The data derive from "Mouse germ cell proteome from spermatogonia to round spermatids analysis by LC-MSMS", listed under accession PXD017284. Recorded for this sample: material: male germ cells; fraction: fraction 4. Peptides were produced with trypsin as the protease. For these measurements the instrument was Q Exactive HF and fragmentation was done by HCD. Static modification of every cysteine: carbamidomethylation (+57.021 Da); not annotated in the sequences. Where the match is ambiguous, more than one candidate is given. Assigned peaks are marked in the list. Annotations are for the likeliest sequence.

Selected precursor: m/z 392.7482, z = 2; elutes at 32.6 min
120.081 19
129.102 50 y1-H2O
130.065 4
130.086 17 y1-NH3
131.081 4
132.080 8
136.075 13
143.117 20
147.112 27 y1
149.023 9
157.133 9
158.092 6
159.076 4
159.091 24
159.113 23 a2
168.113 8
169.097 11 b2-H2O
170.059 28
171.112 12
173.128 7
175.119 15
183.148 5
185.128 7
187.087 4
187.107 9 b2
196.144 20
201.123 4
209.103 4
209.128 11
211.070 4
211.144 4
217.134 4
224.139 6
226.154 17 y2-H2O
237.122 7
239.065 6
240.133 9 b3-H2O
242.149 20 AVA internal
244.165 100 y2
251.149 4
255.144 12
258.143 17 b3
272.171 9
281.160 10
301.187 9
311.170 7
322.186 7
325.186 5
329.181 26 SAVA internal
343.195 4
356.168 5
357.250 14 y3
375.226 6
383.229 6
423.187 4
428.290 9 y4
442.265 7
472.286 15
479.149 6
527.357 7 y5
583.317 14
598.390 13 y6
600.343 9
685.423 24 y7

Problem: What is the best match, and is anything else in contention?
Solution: VSAVALPK
Probability: 99%

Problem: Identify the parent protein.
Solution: Mediator of RNA polymerase II transcription subunit 16 (Med16, Q6PGF3), residues 339 to 346.

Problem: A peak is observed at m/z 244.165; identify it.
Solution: m/z 244.165 is labelled y2, which refers to the last 2 residues (PK), charge 1+.